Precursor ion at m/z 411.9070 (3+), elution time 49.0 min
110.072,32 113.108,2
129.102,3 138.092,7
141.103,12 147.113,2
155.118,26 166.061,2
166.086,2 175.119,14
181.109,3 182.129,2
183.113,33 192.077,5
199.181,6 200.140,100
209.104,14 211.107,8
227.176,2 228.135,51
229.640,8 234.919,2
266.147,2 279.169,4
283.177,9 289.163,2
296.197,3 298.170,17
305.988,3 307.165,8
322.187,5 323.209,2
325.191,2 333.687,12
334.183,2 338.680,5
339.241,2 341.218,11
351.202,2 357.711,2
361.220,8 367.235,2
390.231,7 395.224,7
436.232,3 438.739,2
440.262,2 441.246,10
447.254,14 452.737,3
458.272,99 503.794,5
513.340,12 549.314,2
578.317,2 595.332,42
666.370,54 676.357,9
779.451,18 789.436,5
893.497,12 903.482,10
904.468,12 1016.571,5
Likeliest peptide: NLINIAHPSVR (confidence 99%)
Elemental formula: C54H92N18O15
Precursor mass error: +0.2 ppm
Share of listed intensity explained: 73%
Bond coverage: 8 of 10
From protein: 4-hydroxybutyrate CoA transferase (cat2, Q185L2)
Neutral mass: 1232.699 Da
Identified fragments:
110.072,32[H immonium] 113.108,2[?]
129.102,3[?] 138.092,7[?]
141.103,12[?] 147.113,2[?]
155.118,26[?] 166.061,2[?]
166.086,2[?] 175.119,14[y1]
181.109,3[internal-AH-CO] 182.129,2[?]
183.113,33[?] 192.077,5[?]
199.181,6[internal-LI-CO] 200.140,100[a2]
209.104,14[internal-AH] 211.107,8[b2-NH3]
227.176,2[internal-LI] 228.135,51[b2]
229.640,8[y4^2+] 234.919,2[?]
266.147,2[?] 279.169,4[?]
283.177,9[?] 289.163,2[y5-H2O^2+]
296.197,3[?] 298.170,17[y5^2+]
305.988,3[?] 307.165,8[?]
322.187,5[internal-IAH] 323.209,2[b3-H2O]
325.191,2[?] 333.687,12[y6^2+]
334.183,2[?] 338.680,5[?]
339.241,2[?] 341.218,11[b3]
351.202,2[?] 357.711,2[?]
361.220,8[y3] 367.235,2[?]
390.231,7[y7^2+] 395.224,7[?]
436.232,3[internal-NIAH] 438.739,2[y8-NH3^2+]
440.262,2[y4-H2O] 441.246,10[y4-NH3]
447.254,14[y8^2+] 452.737,3[?]
458.272,99[y4] 503.794,5[y9^2+]
513.340,12[?] 549.314,2[?]
578.317,2[?] 595.332,42[y5]
666.370,54[y6] 676.357,9[?]
779.451,18[y7] 789.436,5[?]
893.497,12[y8] 903.482,10[?]
904.468,12[?] 1016.571,5[?]

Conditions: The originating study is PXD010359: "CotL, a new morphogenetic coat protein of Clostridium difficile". Material from Clostridioides difficile 630 was analysed. Experimental condition: strain: 630; material: spores; extract: total spore proteins, urea 8 M. The digest was prepared with trypsin. Acquisition: HCD on Q Exactive HF.